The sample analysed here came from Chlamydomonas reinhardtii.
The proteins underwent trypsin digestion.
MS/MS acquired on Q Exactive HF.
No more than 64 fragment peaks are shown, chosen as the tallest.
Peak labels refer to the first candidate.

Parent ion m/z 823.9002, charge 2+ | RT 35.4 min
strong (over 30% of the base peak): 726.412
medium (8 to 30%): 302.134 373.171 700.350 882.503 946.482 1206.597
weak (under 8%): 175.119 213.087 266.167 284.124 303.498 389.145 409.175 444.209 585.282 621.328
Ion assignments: 213.09 [b2-H2O], 284.12 [b3-H2O], 302.13 [b3], 373.17 [b4], 409.18 [y3], 444.21 [b5], 621.33 [y5], 946.48 [y8]
Peptide matches:
  (ac)-STAAAQEPEVLVDM(ox)K: high
Formula: C69H115N17O27S; Calculated mass: 1645.7869 Da; Mass error: -0.6 ppm; Share of listed intensity explained: 25%; Backbone bonds with an ion: 6 of 14; Source protein: 3-hydroxyisobutyryl-CoA hydrolase (CHLRE_06g278215v5, A8J8Y6); Position in protein: 2-16; Order not shown by the fragments: S1-A3, Q6-E7, P8-V10, L11-V12, D13-K15